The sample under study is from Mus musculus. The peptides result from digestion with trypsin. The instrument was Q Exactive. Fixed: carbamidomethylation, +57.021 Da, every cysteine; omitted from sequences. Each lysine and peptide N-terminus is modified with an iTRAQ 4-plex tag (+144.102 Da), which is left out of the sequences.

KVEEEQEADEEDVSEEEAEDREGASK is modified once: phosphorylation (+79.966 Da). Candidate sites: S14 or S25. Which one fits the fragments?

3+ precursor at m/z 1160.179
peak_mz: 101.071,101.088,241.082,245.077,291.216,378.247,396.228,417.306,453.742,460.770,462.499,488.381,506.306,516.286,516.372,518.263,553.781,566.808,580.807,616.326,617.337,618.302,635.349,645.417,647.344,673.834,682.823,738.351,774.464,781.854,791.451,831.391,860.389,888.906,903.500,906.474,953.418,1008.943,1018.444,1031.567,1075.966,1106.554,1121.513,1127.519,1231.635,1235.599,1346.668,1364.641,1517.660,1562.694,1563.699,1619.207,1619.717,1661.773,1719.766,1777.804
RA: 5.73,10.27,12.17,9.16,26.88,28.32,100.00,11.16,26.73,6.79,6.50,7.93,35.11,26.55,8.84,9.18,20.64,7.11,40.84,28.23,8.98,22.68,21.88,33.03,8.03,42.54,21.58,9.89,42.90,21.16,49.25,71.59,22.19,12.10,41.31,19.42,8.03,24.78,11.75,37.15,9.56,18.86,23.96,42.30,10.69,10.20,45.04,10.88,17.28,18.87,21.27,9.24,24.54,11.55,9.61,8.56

y6 2+ at 396.228, y4 at 506.306 and y6 at 791.451 can be explained by S14 but not by S25. The location is S14: KVEEEQEADEEDVS(ph)EEEAEDREGASK.

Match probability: 0.99
Annotated peaks:
  291.22 y1
  378.25 y2
  506.31 y4
  635.35 y5
  791.45 y6
  396.23 y6 2+
  906.47 y7
  453.74 y7 2+
  518.26 y8 2+
  1106.55 y9
  553.78 y9 2+
  1235.60 y10
  618.30 y10 2+
  1364.64 y11
  682.82 y11 2+
  417.31 b1
  516.37 b2
  645.42 b3
  774.46 b4
  903.50 b5
  1031.57 b6
  516.29 b6 2+
  580.81 b7 2+
  1231.64 b8
  616.33 b8 2+
  1346.67 b9
  673.83 b9 2+
  738.35 b10 2+
  1719.77 b12
  860.39 b12 2+
  617.34 y5-H2O
  1562.69 y13-H3PO4
  781.85 y13-H3PO4 2+
  1661.77 y14-H3PO4
  831.39 y14-H3PO4 2+
  888.91 y15-H3PO4 2+
  953.42 y16-H3PO4 2+
  488.38 a2
  1127.52 prec-H3PO4 3+
  245.08 internal-DE
  101.07 imm. Q
  1563.70 y13-H3PO4 13C